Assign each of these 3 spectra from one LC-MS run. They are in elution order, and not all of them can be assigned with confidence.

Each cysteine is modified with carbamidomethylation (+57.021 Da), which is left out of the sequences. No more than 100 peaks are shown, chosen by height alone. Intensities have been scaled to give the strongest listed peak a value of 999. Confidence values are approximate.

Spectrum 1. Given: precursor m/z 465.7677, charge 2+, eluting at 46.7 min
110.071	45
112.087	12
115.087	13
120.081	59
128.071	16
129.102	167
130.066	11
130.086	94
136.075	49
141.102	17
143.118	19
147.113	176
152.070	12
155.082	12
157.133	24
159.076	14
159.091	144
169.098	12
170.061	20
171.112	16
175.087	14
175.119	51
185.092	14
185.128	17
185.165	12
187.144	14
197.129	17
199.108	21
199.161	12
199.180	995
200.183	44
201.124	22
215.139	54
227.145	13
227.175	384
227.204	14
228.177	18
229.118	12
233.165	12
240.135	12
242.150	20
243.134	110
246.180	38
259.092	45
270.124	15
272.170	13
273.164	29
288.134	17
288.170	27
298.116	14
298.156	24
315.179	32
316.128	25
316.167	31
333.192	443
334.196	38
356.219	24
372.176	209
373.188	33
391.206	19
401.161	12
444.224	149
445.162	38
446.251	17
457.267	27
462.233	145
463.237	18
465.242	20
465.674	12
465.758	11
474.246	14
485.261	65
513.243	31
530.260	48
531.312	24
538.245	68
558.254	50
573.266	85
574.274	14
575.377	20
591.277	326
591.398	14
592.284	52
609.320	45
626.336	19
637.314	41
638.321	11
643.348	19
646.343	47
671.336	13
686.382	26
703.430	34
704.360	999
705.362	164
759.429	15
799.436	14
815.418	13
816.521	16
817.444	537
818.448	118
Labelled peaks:
y1 +K: 147.113
y2 +W: 333.192
y3 +E: 462.233
y4 +E: 591.277
y5 +I: 704.360
y6 +L: 817.444
b2 +IL: 227.175
y1-H2O: 129.102
y1-NH3: 130.086
y2-H2O: 315.179
y2-NH3: 316.167
y3-H2O: 444.224
y4-H2O: 573.266
y6-H2O: 799.436
a2: 199.180
IE-CO internal: 215.139
IE internal: 243.134
EE internal: 259.092
EW-CO internal: 288.134
EW-H2O internal: 298.116
EW internal: 316.128
LIE internal: 356.219
IEE internal: 372.176
LIEE internal: 485.261
IEEW internal: 558.254
imm W: 159.091
a2 iso1: 200.183
b2 iso1: 228.177
y2 iso1: 334.196
y3 iso1: 463.237
y4-H2O iso1: 574.274
y4 iso1: 592.284
y5 iso1: 705.362
y6 iso1: 818.448
Top candidate: ILIEEWK
How sure: 0.95
Could also be: -
Bond coverage: 6 of 6
Residues the ladder does not order: none

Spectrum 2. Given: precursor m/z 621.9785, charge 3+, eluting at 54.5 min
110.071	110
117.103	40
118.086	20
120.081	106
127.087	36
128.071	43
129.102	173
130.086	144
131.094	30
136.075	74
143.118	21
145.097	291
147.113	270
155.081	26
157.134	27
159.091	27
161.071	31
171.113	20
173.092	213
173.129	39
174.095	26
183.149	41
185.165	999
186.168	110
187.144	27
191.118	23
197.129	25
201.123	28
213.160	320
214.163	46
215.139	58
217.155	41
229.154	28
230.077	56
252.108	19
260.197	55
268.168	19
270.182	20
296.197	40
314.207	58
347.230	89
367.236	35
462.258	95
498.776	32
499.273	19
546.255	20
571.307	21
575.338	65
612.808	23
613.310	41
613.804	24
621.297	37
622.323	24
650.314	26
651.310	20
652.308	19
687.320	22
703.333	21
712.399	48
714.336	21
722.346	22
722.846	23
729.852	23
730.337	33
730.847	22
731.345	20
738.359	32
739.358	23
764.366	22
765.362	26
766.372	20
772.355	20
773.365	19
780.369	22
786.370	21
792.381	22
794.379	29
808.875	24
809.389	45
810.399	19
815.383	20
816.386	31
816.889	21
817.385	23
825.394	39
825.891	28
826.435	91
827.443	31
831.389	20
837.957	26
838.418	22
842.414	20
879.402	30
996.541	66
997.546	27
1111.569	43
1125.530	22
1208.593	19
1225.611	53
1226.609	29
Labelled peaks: nothing assigned
Top candidate: not identified

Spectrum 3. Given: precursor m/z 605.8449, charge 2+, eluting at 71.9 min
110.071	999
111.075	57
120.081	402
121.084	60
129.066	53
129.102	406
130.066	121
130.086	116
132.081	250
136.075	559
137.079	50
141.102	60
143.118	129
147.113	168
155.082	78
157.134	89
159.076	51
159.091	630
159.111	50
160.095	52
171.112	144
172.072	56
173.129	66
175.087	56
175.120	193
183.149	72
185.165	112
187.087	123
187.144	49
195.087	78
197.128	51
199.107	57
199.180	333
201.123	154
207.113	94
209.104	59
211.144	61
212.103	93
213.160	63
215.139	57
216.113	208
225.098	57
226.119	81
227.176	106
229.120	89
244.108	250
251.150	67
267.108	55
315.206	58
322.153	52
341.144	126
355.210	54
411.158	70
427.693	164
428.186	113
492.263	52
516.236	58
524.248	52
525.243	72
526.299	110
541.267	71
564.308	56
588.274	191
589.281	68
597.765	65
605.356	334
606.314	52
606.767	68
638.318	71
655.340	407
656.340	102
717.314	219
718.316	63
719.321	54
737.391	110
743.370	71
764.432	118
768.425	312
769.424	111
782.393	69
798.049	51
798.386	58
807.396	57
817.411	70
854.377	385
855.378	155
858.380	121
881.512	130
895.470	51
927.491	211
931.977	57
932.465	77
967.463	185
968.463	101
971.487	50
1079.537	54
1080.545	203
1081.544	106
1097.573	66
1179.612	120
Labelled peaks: nothing assigned
Top candidate: unknown

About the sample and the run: Species in the dataset: Homo sapiens and Mus musculus. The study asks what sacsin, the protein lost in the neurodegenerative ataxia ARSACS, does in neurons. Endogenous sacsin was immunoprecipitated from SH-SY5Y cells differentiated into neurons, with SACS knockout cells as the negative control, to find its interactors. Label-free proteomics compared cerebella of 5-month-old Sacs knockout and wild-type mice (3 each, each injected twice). The sample: strain: C57BL/6; material: cerebellum; genotype: wild type; extract: whole tissue lysate (8 M urea); method: Orbitrap Exploris 480. The protein sample was treated with trypsin for digestion. The technique used to fragment the peptides was HCD.